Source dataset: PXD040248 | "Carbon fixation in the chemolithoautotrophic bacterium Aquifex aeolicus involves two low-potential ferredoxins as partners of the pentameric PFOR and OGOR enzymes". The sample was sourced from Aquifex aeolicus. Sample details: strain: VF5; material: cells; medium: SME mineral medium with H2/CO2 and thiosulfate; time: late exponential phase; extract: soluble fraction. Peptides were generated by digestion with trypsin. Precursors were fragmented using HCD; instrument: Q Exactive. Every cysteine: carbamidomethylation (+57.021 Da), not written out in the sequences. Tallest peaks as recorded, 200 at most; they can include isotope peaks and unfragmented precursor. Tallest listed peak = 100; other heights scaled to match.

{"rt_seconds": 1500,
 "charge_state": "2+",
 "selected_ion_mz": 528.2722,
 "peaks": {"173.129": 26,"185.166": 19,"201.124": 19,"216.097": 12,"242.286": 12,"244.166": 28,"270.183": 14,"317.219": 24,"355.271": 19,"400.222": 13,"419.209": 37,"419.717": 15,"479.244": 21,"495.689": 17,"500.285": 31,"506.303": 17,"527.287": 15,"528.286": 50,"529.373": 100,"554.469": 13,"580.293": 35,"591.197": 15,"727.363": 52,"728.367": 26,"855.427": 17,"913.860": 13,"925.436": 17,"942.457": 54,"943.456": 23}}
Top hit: ISQFTSGTSK
Probability correct: 0.99
PTMs: none | Elemental formula: C45H74N12O17 | Precursor mass error: +0.3 ppm | Intensity explained: 45% | Cleavages seen: 5 of 9 | Protein: Carboxyl-terminal protease (prc, O66985) | Position in protein: 198-207 | Protein's organism: Aquifex aeolicus
Assignments:
173.129: a2
201.124: b2
216.097: int(SQ)
419.209: y8-H2O²⁺
479.244: y5
580.293: y6
727.363: y7
728.367: y7 M+1
855.427: y8
925.436: y9-NH3
942.457: y9
943.456: y9 M+1